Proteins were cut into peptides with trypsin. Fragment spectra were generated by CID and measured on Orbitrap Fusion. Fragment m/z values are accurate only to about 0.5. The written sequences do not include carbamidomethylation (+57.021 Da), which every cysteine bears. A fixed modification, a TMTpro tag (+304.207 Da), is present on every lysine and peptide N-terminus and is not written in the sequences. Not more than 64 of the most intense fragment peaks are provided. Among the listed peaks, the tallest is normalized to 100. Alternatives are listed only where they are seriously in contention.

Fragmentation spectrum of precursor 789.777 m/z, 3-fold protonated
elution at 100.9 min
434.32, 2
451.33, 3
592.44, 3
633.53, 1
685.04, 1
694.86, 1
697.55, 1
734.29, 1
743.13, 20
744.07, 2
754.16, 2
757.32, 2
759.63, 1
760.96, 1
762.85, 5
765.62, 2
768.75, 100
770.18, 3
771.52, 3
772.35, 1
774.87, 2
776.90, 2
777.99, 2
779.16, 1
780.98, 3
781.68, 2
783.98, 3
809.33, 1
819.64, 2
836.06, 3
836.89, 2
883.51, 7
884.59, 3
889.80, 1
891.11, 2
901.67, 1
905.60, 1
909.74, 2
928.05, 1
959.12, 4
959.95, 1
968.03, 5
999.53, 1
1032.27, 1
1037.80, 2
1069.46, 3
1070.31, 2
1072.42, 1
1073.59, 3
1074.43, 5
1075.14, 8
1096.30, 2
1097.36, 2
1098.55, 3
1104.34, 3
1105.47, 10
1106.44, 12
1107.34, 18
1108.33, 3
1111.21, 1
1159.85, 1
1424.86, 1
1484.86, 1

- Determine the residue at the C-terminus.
  Lysine [K].

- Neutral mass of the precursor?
  The expression (m/z − 1.00728) × 3 evaluates to 2366.309 Da.

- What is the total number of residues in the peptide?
  Residue count: 13.

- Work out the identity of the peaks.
  451.33: y(1), 592.44: b(5)^2, 743.13: b(8)^2, 771.52: b(9)^2, 783.98: p-18^3, 836.06: b(10)^2, 883.51: y(5), 884.59: y(5) M+1, 909.74: b(11)^2

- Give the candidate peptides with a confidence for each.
  EGFLKGEDGEM[+15.9949]VK [99%]

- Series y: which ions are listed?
  y1 and y5.